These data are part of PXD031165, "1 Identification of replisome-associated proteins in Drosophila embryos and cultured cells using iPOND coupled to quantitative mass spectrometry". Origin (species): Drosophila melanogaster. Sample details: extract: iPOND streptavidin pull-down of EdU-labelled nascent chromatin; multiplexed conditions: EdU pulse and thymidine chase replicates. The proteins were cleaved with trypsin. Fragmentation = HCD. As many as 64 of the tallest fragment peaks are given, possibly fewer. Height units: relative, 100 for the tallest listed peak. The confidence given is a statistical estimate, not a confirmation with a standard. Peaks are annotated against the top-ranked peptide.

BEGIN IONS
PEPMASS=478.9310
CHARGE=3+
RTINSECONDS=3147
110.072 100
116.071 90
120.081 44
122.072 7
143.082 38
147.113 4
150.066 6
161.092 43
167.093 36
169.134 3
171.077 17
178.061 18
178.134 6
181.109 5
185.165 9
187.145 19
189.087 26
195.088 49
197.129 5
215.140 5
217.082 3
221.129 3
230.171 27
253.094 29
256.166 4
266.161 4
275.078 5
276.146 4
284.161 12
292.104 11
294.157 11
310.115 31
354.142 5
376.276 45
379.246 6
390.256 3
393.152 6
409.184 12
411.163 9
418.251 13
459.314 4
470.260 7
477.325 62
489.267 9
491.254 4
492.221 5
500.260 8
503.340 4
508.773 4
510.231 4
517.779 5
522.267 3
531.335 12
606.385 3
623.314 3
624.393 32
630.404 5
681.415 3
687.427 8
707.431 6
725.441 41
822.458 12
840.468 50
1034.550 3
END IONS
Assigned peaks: 376.276 (y(1)), 477.325 (y(2)), 624.393 (y(3)), 725.441 (y(4)), 840.468 (y(5)), 489.267 (y(6)++), 1034.550 (y(7)), 517.779 (y(7)++), 189.087 (b(2)), 459.314 (y(2)-H2O), 606.385 (y(3)-H2O), 707.431 (y(4)-H2O), 822.458 (y(5)-H2O), 508.773 (y(7)-H2O++), 171.077 (b(2)-H2O), 284.161 (b(3)-H2O), 161.092 (a(2)), 167.093 (int. GH-CO), 187.145 (int. TL-CO), 195.088 (int. GH), 197.129 (int. TL-H2O), 215.140 (int. TL), 217.082 (int. DT), 253.094 (int. HD), 294.157 (int. VGH), 310.115 (int. GHD), 354.142 (int. HDT), 409.184 (int. VGHD), 411.163 (int. GHDT), 110.072 (imm. H), 120.081 (imm. F), 230.171 (tag ion)
Assignment: STLVGHDTFTK(tmt)
Confidence in the match: firm, 99%
Chemical formula: C61[13C]4H104N15[15N]O20; Mass error: -0.4 ppm; Explained intensity: 71%; Source protein: Streptavidin (P22629); Residues: 146-156; Taxon: Streptomyces avidinii; Precursor neutral mass: 1433.771 Da